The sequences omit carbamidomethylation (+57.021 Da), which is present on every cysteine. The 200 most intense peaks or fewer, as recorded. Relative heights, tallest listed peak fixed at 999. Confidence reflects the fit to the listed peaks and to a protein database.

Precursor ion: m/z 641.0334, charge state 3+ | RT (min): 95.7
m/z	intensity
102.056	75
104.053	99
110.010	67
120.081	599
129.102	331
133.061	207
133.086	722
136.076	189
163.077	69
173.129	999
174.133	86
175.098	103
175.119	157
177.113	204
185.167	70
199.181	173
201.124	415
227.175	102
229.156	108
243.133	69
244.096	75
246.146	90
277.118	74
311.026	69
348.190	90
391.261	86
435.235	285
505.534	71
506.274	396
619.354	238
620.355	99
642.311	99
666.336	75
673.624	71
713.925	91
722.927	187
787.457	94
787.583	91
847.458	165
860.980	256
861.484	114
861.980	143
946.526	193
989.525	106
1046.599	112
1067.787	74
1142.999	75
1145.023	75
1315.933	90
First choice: SIFETGIKVVDLLAPYR
Assignment confidence: confident
Chemical formula: C90H145N21O25; Calculated mass: 1920.0720 Da; Share of listed intensity explained: 61%; Backbone bonds with an ion: 9 of 16; Taxon: Marchantia polymorpha; Measured neutral mass: 1920.078 Da; Stretches of unproven order: S1-I2, T5-V9, D11-L12, P15-Y16
Peak annotations:
a2 173.13
imm. F 120.08
b2 201.12
y4 506.27
y3 435.24
y15++ 860.98
y5 619.35
y8 946.53
imm. Y 136.08
y13++ 722.93
int. LL-CO 199.18
y7 847.46
y1 175.12
y15++ 13C2 861.98
y15++ 13C 861.48
int. LL 227.18
y5 13C 620.36
y14++ 787.46
y13-H2O++ 713.93
b3 348.19
a2 13C 174.13
imm. E 102.06
int. FE 277.12

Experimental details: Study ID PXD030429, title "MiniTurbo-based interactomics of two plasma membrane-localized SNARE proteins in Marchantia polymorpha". Origin (species): Marchantia polymorpha. The digest was prepared with trypsin. Run on Q Exactive, fragmented with HCD.